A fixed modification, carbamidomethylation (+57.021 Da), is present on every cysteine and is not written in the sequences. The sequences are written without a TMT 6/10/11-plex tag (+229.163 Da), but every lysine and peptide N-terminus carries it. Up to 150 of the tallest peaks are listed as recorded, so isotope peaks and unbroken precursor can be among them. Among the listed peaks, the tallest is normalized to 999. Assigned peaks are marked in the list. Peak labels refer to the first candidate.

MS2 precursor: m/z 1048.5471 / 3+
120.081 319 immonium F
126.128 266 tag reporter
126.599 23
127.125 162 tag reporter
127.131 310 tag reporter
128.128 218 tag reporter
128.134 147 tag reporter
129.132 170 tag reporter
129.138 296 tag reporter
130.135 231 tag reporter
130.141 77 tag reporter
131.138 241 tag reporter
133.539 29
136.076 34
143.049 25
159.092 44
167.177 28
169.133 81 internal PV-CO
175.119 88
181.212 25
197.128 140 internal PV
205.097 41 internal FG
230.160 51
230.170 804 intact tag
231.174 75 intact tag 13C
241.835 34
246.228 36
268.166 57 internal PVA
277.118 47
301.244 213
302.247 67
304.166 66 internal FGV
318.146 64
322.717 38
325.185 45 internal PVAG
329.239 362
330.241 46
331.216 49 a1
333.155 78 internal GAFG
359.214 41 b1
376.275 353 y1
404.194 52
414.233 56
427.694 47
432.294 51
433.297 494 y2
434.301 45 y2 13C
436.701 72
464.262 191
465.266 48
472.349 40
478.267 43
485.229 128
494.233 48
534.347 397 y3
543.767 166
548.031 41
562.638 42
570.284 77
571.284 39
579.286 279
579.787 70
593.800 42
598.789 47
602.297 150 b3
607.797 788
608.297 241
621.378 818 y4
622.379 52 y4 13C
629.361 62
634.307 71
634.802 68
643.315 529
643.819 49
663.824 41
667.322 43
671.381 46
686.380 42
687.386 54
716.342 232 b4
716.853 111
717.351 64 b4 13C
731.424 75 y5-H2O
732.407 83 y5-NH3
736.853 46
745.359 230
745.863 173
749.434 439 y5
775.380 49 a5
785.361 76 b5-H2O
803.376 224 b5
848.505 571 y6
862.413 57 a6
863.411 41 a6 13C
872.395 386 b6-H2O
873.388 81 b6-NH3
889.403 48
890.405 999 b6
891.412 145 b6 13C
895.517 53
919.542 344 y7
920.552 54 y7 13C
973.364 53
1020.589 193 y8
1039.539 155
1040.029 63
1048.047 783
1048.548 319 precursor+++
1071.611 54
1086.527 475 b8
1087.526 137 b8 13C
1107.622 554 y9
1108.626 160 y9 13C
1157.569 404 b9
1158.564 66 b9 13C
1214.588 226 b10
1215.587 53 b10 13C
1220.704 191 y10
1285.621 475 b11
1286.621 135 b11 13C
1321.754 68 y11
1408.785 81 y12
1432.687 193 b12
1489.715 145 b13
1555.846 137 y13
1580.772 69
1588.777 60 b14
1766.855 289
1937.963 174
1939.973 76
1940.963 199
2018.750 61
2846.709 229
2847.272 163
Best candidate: ENENSSPVAGAFGVFSTISTAVQSTGK [firm]
Elemental formula: C131[13C]8H221N33[15N]2O47; Calculated mass: 3142.6188 Da; Mass error: +0.2 ppm; Explained intensity: 64%; Species: Homo sapiens; Neutral mass: 3142.619 Da

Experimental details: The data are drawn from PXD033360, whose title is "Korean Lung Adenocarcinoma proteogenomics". The origin of the sample is Homo sapiens. Conditions of this sample: material: lung tissue; clinical group: never-smoker lung adenocarcinoma without EGFR or ALK alteration; extract: tryptic peptides, high-pH reversed-phase fraction, global proteome; fraction: 16. The proteins were cleaved with trypsin. Acquisition details: instrument Q Exactive, fragmentation HCD.